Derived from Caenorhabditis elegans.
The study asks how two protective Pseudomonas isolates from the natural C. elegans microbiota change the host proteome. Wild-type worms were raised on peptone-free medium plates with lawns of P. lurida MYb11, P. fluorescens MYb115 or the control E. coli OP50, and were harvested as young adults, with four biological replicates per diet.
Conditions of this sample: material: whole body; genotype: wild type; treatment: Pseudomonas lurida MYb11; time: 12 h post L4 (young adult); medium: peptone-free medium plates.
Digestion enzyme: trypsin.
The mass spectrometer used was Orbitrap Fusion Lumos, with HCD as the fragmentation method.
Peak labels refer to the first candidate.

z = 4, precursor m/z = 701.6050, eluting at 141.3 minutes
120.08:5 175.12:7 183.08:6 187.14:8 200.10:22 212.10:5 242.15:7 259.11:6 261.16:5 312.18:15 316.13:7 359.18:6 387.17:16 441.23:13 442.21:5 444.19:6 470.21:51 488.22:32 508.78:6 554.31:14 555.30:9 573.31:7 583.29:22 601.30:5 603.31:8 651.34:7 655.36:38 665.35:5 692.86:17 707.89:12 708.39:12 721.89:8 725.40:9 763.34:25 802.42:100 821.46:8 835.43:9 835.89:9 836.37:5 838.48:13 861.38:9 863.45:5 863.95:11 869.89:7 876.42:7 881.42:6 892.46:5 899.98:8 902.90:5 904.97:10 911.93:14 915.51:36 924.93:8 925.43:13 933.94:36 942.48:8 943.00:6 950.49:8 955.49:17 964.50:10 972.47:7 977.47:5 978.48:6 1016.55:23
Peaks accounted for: 183.08 = b2-NH3; 200.10 = b2; 261.16 = y2; 603.31 = y5; 725.40 = b7; 763.34 = y6; 821.46 = b8-NH3; 835.89 = y15++; 838.48 = b8; 876.42 = y7; 924.93 = y17-H2O++; 925.43 = y17-NH3++; 933.94 = y17++; 977.47 = y8; 978.48 = y8 iso1
Candidates, best first:
1. AQIQIGNIVPVGTLPEGTTIC(cam)NVENK plus a potassium ion in place of a proton (+37.956 Da), site not determined (about even, 40%)
2. anything else (about even, 60%)
Measured neutral mass: 2802.391 Da